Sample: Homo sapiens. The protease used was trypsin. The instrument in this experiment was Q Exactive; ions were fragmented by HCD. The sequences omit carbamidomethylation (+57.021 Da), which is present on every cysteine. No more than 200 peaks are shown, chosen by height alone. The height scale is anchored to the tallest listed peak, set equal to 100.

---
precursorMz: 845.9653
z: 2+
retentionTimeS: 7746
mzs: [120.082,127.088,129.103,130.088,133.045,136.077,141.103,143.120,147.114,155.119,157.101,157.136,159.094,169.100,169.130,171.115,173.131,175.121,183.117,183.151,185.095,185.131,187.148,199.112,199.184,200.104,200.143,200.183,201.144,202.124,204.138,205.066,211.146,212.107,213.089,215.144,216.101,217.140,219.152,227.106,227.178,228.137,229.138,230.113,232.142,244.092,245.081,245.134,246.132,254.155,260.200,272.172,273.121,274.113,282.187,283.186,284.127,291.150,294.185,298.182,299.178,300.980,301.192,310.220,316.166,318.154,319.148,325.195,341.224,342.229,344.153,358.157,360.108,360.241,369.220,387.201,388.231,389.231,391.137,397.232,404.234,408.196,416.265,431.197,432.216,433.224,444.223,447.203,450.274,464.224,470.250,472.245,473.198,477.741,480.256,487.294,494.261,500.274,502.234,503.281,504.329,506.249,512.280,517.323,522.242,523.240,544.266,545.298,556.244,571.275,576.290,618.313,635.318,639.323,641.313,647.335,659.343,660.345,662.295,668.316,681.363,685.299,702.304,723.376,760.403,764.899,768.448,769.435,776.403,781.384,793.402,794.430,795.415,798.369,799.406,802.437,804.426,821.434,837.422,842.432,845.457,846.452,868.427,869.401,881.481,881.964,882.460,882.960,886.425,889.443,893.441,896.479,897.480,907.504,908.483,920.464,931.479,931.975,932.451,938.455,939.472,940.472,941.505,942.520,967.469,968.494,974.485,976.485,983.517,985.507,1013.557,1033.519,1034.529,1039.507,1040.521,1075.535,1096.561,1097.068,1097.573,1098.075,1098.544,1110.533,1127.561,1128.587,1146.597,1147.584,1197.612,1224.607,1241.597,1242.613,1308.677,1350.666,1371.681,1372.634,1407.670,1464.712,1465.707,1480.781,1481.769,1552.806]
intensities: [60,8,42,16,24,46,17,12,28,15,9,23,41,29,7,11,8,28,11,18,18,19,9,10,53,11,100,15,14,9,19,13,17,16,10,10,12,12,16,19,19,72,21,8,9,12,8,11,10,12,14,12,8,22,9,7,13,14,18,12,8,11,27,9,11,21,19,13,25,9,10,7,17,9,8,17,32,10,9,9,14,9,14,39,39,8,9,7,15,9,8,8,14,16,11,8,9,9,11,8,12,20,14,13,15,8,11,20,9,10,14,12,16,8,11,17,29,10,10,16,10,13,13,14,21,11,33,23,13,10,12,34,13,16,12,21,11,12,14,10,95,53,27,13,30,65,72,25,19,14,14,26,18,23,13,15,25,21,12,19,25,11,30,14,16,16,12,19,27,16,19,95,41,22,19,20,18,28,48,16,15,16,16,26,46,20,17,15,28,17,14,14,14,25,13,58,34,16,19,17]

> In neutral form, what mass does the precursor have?
Multiplying (m/z − 1.00728) by 2 gives a neutral mass of 1689.916 Da.

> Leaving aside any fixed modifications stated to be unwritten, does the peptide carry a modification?
No modifications to list.

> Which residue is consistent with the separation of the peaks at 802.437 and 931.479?
A residue mass of 129.043, that of glutamate (E), matches the observed gap of 129.042.

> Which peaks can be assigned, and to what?
175.121 y1, 232.142 y2, 416.265 y4, 576.290 y5, 647.335 y6, 760.403 y7, 889.443 y8, 976.485 y9, 1033.519 y10, 1146.597 y11, 1350.666 y13, 1464.712 y15, 227.178 b2, 341.224 b4, 545.298 b6, 802.437 b9, 931.479 b10, 1128.587 y11-H2O, 199.184 a2, 837.422 parent-NH3^2+, 120.082 imm. F, 342.229 b4 M+1, 1034.529 y10 M+1, 1465.707 y15 M+1

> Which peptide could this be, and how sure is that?
  IIGGGFLGSELACALGR | 0.99

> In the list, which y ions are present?
y1, y2, y4, y5, y6, y7, y8, y9, y10, y11, y13 and y15.

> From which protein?
Apoptosis-inducing factor 1, mitochondrial (AIFM1, O95831), residues 305 to 321.

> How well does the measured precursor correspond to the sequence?
Theoretical m/z 845.9509; mass error +17.0 ppm.